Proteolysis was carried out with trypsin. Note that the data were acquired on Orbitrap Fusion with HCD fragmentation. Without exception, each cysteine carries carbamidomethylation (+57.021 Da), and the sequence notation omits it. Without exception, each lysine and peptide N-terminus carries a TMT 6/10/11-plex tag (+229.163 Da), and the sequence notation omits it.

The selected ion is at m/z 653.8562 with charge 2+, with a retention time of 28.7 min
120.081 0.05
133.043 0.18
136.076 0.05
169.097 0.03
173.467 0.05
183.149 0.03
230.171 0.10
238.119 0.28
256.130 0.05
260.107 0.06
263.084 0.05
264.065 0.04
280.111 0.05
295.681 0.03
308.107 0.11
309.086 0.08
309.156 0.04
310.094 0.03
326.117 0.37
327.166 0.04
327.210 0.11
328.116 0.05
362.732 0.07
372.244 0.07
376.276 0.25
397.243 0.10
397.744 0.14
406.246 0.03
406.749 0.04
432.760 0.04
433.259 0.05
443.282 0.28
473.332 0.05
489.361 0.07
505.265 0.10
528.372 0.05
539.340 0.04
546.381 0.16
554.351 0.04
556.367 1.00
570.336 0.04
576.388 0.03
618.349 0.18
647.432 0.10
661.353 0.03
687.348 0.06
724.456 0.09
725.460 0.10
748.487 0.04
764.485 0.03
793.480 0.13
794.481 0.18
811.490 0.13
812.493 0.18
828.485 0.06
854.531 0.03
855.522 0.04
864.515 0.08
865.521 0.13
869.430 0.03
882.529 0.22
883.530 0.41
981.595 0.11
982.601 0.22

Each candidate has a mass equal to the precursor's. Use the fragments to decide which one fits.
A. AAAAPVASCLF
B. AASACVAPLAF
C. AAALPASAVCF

C.

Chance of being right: 99%
Ions assigned: 326.117 = y_2; 372.244 = b_2; 443.282 = b_3; 556.367 = b_4; 724.456 = b_6; 811.490 = b_7; 882.529 = b_8; 981.595 = b_9; 308.107 = y_2-H2O; 793.480 = b_7-H2O; 864.515 = b_8-H2O; 528.372 = a_4; 854.531 = a_8; 238.119 = int(PAS-H2O); 256.130 = int(PAS); 327.166 = int(PASA); 120.081 = imm. F; 133.043 = imm. C(cam); 230.171 = cleaved tag